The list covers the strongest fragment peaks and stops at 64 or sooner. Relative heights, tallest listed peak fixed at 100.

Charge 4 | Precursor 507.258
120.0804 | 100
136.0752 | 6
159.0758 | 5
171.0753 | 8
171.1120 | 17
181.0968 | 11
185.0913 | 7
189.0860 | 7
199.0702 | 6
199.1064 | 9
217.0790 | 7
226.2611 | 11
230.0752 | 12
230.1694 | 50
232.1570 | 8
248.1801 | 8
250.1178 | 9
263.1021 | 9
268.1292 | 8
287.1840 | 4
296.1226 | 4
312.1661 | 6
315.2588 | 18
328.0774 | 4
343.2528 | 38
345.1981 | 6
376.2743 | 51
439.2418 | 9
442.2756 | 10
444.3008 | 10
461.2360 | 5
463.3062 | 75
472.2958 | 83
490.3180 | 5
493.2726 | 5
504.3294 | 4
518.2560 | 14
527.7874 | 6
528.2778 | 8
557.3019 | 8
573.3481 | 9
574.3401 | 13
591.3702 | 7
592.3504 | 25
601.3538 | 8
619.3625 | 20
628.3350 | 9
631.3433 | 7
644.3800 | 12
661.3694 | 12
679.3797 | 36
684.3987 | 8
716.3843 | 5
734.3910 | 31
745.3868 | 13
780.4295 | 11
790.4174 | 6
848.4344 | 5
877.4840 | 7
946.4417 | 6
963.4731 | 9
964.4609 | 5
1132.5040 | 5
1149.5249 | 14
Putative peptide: [+229.1629]-IEFDNDADPTSESK[+229.1629]
Match probability: 90%
Runners-up: n/a
Modified residues: a TMT 6/10/11-plex tag on the N-terminus and a TMT 6/10/11-plex tag on K14 | Elemental formula: C81[13C]8H138N18[15N]2O33 | Bond coverage: 11 of 13 | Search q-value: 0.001 | Source protein: Integrin alpha-6 (ITGA6, P23229) | Residues: 97-110 | Organism: Homo sapiens | Precursor neutral mass: 2025.003 Da | Residues the ladder does not order: D6-D8
Labelled peaks: 120.08 immonium F, 171.08 int(TS-H2O), 171.11 int(PT-CO), 181.10 int(PT-H2O), 189.09 int(TS), 199.11 int(PT), 230.08 int(DN), 230.17 whole tag, 232.16 y2^2, 263.10 int(FD), 315.26 a1, 343.25 b1, 376.27 y1, 439.24 y6^2, 444.30 a2, 463.31 y2, 472.30 b2, 574.34 y3-H2O, 591.37 a3, 592.35 y3, 601.35 b3-H2O, 619.36 b3, 661.37 y4-H2O, 679.38 y4, 716.38 b4-H2O, 734.39 b4, 780.43 y5, 848.43 b5, 877.48 y6, 946.44 b6-NH3, 1132.50 b8-NH3, 1149.52 b8

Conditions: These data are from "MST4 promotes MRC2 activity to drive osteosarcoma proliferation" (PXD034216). Sample source (organism): Homo sapiens. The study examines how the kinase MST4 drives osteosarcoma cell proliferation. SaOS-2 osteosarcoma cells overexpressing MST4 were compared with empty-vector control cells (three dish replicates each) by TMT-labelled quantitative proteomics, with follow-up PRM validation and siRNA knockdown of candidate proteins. Sample details: strain: SaOS-2; material: osteosarcoma cells; tmt mix: MST4 overexpression and empty vector control, three replicates each. Proteolysis: trypsin. Mass spectrometer: Orbitrap Fusion. Fragmentation method: HCD.